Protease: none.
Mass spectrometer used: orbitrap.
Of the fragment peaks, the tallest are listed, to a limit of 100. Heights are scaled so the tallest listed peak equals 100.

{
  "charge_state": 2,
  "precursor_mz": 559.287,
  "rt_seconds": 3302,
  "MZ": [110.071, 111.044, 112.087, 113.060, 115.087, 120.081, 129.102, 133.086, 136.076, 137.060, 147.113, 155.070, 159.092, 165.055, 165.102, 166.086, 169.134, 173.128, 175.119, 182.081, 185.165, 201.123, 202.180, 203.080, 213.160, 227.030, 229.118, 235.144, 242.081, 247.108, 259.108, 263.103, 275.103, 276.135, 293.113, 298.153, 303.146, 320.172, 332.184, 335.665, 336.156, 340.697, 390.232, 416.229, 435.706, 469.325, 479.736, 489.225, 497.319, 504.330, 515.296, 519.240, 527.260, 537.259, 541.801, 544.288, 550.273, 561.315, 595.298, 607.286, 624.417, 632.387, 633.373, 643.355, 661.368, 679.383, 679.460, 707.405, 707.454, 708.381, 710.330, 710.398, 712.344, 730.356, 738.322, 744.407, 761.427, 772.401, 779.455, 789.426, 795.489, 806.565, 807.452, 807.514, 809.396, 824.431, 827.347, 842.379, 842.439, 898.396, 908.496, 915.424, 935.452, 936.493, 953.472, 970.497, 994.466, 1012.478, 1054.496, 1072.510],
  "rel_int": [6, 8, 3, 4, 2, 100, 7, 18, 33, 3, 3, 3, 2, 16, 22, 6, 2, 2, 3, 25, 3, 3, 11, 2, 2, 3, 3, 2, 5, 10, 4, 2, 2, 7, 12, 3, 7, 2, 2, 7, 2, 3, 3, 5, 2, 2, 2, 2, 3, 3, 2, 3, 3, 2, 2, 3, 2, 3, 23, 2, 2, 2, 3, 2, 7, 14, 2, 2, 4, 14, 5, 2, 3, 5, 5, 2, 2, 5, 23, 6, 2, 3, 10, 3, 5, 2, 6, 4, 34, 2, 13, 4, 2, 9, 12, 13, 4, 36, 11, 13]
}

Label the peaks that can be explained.
182.081  y1+
679.383  y5+
842.439  y6+
970.497  y7+
276.135  b2+
595.298  b4+
298.153  b4++
708.381  b5+
807.452  b6+
936.493  b7+
293.113  y2-H2O+
661.368  y5-H2O+
824.431  y6-H2O+
953.472  y7-NH3+
259.108  b2-NH3+
779.455  a6+
908.496  a7+
185.165  internal-LV-CO
201.123  internal-VE-CO
213.160  internal-LV
229.118  internal-VE
320.172  internal-YR
561.315  internal-QYRL
112.087  immonium R-NH3
120.081  immonium F
136.076  immonium Y

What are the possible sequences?
FQYRLVEY
Confidence in the match: 0.99
Other possibilities: nothing close

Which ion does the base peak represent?
Assignment for m/z 120.081: immonium F, i.e. the immonium ion of phenylalanine.